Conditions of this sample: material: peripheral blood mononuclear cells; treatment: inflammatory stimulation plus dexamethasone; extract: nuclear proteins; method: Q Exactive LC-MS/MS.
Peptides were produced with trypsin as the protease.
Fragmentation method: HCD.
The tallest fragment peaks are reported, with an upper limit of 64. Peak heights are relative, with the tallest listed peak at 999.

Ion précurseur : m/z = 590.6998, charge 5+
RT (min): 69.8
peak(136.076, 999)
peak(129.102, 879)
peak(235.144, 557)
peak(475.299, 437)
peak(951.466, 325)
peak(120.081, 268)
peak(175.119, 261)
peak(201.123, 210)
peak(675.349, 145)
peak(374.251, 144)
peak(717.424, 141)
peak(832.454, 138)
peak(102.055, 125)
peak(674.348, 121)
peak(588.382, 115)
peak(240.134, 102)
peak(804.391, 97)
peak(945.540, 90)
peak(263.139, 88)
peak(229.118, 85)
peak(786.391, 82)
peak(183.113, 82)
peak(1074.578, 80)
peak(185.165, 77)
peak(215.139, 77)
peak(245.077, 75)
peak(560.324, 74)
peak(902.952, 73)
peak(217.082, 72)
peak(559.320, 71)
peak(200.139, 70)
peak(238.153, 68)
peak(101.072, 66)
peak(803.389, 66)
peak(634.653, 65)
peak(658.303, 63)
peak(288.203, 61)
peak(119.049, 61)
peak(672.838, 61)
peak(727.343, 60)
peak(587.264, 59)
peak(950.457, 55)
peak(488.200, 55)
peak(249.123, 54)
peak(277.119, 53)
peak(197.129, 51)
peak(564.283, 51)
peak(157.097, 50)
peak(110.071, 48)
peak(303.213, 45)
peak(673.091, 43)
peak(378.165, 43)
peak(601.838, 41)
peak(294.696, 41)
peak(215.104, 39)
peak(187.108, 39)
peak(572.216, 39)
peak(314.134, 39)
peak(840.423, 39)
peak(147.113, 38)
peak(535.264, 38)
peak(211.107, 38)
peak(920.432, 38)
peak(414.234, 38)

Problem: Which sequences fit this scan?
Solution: YVDEKDVAKPSEEEQKELDEITAKR
Match confidence: 99%

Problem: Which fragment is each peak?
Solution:
- Imm-Q, 101.07
- Imm-E, 102.06
- Imm-Y, 136.08
- y1, 175.12
- int VD-CO, 187.11
- int IT-H2O, 197.13
- int AK, 200.14
- int LD-CO, 201.12
- int VD, 215.10
- int IT, 215.14
- int SE, 217.08
- int LD, 229.12
- a2, 235.14
- y4^2, 238.15
- int DE, 245.08
- b2, 263.14
- y5^2, 294.70
- y2, 303.21
- int PSE, 314.13
- y3, 374.25
- b3, 378.17
- int KDVA, 414.23
- y4, 475.30
- int DEKD, 488.20
- b10-H2O^2, 564.28
- int PSEEE, 572.22
- y5, 588.38
- y10^2, 601.84
- y16^3, 634.65
- y6, 717.42
- y13-NH3^2, 786.39
- y7, 832.45
- y15^2, 902.95
- b8, 920.43
- y8, 945.54
- y16^2, 951.47
- y9, 1074.58

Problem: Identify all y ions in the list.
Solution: y1, y2, y3, y4, y5, y6, y7, y8, y9, y10, y15 and y16.